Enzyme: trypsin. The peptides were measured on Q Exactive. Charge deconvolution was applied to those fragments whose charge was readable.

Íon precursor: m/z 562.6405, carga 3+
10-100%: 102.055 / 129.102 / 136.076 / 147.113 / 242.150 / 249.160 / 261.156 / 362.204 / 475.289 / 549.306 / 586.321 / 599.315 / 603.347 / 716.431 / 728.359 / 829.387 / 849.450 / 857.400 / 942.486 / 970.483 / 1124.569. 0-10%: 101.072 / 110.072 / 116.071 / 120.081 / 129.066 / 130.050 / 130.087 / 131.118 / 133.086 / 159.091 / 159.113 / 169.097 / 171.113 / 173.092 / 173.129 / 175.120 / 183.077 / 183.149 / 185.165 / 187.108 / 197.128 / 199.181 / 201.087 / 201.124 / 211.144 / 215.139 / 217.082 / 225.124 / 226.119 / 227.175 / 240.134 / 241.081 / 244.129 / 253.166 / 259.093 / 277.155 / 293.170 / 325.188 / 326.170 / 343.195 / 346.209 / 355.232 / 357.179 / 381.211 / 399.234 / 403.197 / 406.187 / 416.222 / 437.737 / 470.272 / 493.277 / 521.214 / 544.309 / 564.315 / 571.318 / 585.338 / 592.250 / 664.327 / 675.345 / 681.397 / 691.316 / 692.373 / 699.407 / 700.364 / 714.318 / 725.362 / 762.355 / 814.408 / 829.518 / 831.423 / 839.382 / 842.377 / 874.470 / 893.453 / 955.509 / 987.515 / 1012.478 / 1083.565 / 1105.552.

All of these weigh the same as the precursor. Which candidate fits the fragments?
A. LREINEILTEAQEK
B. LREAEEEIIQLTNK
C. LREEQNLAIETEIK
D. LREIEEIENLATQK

B
Ion matches (b and y): 2 for A, 15 for B, 2 for C and 2 for D.

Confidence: confident
Ions assigned: 101.072 (immonium Q), 102.055 (immonium E), 129.102 (y1-H2O), 130.087 (y1-NH3), 147.113 (y1), 173.092 (y3-NH3++), 183.077 (EA-H2O internal), 197.128 (LT-H2O internal), 199.181 (II-CO internal), 201.087 (EA internal), 215.139 (LT internal), 227.175 (II internal), 241.081 (EE-H2O internal), 242.150 (IQ internal), 244.129 (y2-NH3), 253.166 (b2-NH3), 259.093 (EE internal), 261.156 (y2), 293.170 (y5-H2O++), 325.188 (QLT-H2O internal), 343.195 (QLT internal), 355.232 (IIQ internal), 362.204 (y3), 399.234 (b3), 470.272 (b4), 475.289 (y4), 544.309 (y9++), 571.318 (a5), 585.338 (y5-H2O), 586.321 (y5-NH3), 599.315 (b5), 603.347 (y5), 699.407 (y6-NH3), 700.364 (a6), 716.431 (y6), 728.359 (b6), 829.518 (y7), 839.382 (b7-H2O), 857.400 (b7), 942.486 (a8), 970.483 (b8), 1083.565 (b9)